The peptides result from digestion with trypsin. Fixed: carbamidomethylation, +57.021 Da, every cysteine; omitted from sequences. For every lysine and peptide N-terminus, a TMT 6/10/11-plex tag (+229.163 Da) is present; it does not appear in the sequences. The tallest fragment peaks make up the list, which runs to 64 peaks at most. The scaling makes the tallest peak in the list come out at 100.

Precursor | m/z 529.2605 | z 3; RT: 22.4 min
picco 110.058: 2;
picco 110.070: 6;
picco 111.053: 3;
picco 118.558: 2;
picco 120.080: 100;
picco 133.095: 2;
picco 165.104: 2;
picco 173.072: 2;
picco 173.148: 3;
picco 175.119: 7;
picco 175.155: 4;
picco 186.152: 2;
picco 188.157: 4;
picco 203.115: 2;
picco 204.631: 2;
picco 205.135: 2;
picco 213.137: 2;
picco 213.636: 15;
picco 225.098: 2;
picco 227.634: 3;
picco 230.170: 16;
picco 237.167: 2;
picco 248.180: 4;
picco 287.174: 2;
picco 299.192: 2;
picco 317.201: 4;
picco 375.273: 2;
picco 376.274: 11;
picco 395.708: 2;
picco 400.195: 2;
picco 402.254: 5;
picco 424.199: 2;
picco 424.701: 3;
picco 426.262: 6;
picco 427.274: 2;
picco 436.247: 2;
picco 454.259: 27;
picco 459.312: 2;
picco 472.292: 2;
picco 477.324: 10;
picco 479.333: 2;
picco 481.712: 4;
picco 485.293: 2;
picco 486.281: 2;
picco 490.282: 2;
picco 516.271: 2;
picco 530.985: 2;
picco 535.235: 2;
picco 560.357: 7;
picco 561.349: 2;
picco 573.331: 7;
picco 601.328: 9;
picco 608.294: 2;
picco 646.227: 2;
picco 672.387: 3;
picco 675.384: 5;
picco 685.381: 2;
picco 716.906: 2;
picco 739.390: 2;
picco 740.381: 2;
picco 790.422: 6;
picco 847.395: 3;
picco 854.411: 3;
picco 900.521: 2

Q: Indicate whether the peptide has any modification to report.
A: Yes. What should be reported: oxidation on M7.

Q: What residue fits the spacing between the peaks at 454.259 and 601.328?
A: Here the gap is 147.069, a match for phenylalanine (F) with its residue mass of 147.068.

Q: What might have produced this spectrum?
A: SHFMDDM[Oxidation]TK, probability 0.99

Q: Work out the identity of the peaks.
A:
  110.070 immonium H
  120.080 immonium F
  227.634 b2²⁺
  230.170 intact tag
  317.201 b1
  376.274 y1
  424.199 b5²⁺
  426.262 a2
  436.247 b2-H2O
  454.259 b2
  459.312 y2-H2O
  477.324 y2
  481.712 b6²⁺
  560.357 y3-CH4SO
  573.331 a3
  601.328 b3
  675.384 y4-CH4SO
  739.390 y4
  847.395 b5
  854.411 y5

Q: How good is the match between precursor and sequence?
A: The calculated value is m/z 529.2633, and the resulting error is -5.4 ppm.

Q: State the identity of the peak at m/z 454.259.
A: Ion: b2. m/z: 454.259. Corresponds to the first 2 residues (SH), charge 1+.